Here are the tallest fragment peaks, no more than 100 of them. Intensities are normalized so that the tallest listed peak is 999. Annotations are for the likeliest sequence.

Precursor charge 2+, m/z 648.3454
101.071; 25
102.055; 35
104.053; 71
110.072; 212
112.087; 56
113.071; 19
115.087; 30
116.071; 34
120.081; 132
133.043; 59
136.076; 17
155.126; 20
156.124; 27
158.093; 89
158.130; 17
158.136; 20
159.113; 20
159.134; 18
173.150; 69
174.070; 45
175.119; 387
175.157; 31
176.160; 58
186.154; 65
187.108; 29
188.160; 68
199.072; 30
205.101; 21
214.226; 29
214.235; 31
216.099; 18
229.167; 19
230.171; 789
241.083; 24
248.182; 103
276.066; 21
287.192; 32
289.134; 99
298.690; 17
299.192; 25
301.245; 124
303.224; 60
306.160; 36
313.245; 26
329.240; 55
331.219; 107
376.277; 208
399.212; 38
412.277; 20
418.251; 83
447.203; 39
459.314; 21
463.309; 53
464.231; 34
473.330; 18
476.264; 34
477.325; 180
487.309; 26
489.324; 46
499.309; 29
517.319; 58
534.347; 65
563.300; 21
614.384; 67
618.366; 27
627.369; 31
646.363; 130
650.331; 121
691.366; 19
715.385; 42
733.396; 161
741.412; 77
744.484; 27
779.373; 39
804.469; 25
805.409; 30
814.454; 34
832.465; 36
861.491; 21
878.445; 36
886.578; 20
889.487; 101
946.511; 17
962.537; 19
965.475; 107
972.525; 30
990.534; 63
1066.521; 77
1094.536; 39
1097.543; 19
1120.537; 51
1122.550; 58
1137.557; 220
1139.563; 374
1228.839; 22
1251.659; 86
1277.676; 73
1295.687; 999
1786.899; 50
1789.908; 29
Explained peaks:
- 175.119: y1+
- 306.160: y2+
- 464.231: y4+
- 563.300: y5+
- 650.331: y6+
- 779.373: y7+
- 878.445: y8+
- 965.475: y9+
- 331.219: b1+
- 418.251: b2+
- 517.319: b3+
- 646.363: b4+
- 733.396: b5+
- 832.465: b6+
- 889.487: b7+
- 990.534: b8+
- 158.093: y1-NH3+
- 289.134: y2-NH3+
- 447.203: y4-NH3+
- 499.309: b3-H2O+
- 715.385: b5-H2O+
- 814.454: b6-H2O+
- 972.525: b8-H2O+
- 303.224: a1+
- 489.324: a3+
- 618.366: a4+
- 804.469: a6+
- 861.491: a7+
- 962.537: a8+
- 1295.687: p+
- 102.055: E immonium
- 104.053: M immonium
- 112.087: R-NH3 immonium
- 230.171: intact tag
Putative IDs:
1. [+229.1629]-TSVESVGTMR 99%
PTMs: a TMT 6/10/11-plex tag on the N-terminus
Formula: C50[13C]4H95N14[15N]O19S
Monoisotopic mass: 1294.6754 Da
Mass error: +0.7 ppm
Share of listed intensity explained: 53%
Bond coverage: 9 of 9
Protein's organism: Homo sapiens
Order not shown by the fragments: none

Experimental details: Derived from Homo sapiens. For digestion, trypsin was used. The mass spectrometer was Q Exactive HF-X. Peaks come from MaxQuant's processed lists, in which most multiply charged fragments are given as 1+.